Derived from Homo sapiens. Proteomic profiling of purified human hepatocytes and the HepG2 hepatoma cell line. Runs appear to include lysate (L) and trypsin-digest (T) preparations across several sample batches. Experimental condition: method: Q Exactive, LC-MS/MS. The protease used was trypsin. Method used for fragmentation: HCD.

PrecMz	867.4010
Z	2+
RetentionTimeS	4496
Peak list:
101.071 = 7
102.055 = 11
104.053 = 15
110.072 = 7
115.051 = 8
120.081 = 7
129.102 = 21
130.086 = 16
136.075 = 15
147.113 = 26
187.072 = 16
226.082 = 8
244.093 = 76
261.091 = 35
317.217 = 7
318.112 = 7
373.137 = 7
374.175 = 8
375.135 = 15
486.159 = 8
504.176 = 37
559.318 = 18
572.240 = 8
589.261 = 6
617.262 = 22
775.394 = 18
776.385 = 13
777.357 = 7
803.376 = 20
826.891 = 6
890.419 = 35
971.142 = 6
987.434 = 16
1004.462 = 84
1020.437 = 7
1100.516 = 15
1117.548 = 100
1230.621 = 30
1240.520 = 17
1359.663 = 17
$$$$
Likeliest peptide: GGEMEILNN[Deamidated]TDNQGIK (0.98)
Mods: deamidation on N9
Mass error: -3.7 ppm
Matched intensity: 85%
From protein: Ras GTPase-activating-like protein IQGAP2 (IQGAP2, Q13576)
Protein positions: 857-872
Organism: Homo sapiens
Measured neutral mass: 1732.787 Da
Order not fixed by the main ion series: T10-D11, N12-Q13, G14-I15
Peak assignments: 1117.548 -> y10, 1004.462 -> y9, 244.093 -> b3, 504.176 -> b5, 890.419 -> y8, 261.091 -> internal EM, 1230.621 -> y11, 147.113 -> y1, 617.262 -> b6, 129.102 -> y1-H2O, 559.318 -> y5, 775.394 -> y7, 1359.663 -> y12, 130.086 -> y1-NH3, 187.072 -> internal GE, 987.434 -> y9-NH3, 1100.516 -> y10-NH3, 104.053 -> immonium M, 375.135 -> b4, 102.055 -> immonium E, 374.175 -> internal MEI, 486.159 -> b5-H2O, 115.051 -> b2, 226.082 -> b3-H2O, 318.112 -> internal GEM, 101.071 -> immonium Q, 317.217 -> y3, 589.261 -> a6